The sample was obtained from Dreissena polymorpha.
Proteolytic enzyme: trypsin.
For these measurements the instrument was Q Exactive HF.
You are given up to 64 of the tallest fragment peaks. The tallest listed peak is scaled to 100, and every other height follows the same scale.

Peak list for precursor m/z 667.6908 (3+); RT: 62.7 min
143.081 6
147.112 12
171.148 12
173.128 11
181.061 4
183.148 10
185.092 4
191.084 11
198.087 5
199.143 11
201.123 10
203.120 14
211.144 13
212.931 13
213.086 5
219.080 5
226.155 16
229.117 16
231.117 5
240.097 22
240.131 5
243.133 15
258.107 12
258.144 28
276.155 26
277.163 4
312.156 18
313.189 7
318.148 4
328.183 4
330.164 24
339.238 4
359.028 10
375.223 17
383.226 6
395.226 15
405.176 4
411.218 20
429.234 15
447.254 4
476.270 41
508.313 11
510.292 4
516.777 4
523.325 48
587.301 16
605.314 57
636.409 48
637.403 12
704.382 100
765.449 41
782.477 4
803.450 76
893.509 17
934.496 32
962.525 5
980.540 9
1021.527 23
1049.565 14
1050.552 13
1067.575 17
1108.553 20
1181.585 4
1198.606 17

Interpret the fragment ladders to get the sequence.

At charge 3+, a precursor m/z of 667.6908 gives a neutral mass of 2000.051 Da.

y-ion series, C-terminus onward, starting at 19.018 (water plus a proton):
y1 147.112: +128.094 = K
y2 276.155: +129.043 = E
y3 375.223: +99.068 = V
y4 476.270: +101.047 = T
y5 605.314: +129.044 = E
y6 704.382: +99.068 = V
y7 803.450: +99.068 = V
y8 934.496: +131.046 = M
y9 1021.527: +87.031 = S
y10 1108.553: +87.026 = S
Subtract the last y ion from the whole peptide (MH+): 892.50 = residues not identified by this step

b series, reading in from the N-terminus, initial value a proton (1.007):
b2 226.155: +225.148 = a gap (could be K + P, in either order)
b3 313.189: +87.034 = S
b5 523.325: +210.136 = a gap (could be L/I + P, in either order)
b6 636.409: +113.084 = L/I
b7 765.449: +129.040 = E
b8 893.509: +128.060 = Q
b9 980.540: +87.031 = S
b10 1067.575: +87.035 = S
b11 1198.606: +131.031 = M

Together the steps give [225.148 Da]S[210.136 Da]LEQSSMVVETVEK, with each open stretch written as its mass. Mass does not tell L from I, so L stands for either.

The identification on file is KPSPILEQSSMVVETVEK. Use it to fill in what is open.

The gap of 225.148 is KP, calculated 225.148.
The gap of 210.136 is PI, calculated 210.137.
Whole peptide: calculated 2000.050 Da, measured 2000.051.

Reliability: 0.99
Peak labels: 147.112 (y1); 171.148 (internal-VV-CO); 173.128 (internal-TV-CO); 183.148 (internal-PI-CO); 185.092 (internal-PS); 191.084 (internal-SM-CO); 199.143 (internal-VV); 201.123 (internal-TV); 203.120 (internal-MV-CO); 211.144 (internal-PI); 219.080 (internal-SM); 226.155 (b2); 229.117 (internal-VE); 231.117 (internal-MV); 240.097 (internal-EQ-H2O); 243.133 (internal-LE); 258.107 (internal-EQ); 258.144 (y2-H2O); 276.155 (y2); 312.156 (internal-VET-H2O); 313.189 (b3); 318.148 (internal-SMV); 330.164 (internal-VET); 375.223 (y3); 383.226 (b7^2); 395.226 (internal-PSPI); 429.234 (internal-VVET); 447.254 (b8^2); 476.270 (y4); 508.313 (internal-PSPIL); 523.325 (b5); 587.301 (y5-H2O); 605.314 (y5); 636.409 (b6); 704.382 (y6); 765.449 (b7); 803.450 (y7); 893.509 (b8); 934.496 (y8); 962.525 (b9-H2O); 980.540 (b9); 1021.527 (y9); 1049.565 (b10-H2O); 1050.552 (b10-NH3); 1067.575 (b10); 1108.553 (y10); 1181.585 (b11-NH3); 1198.606 (b11)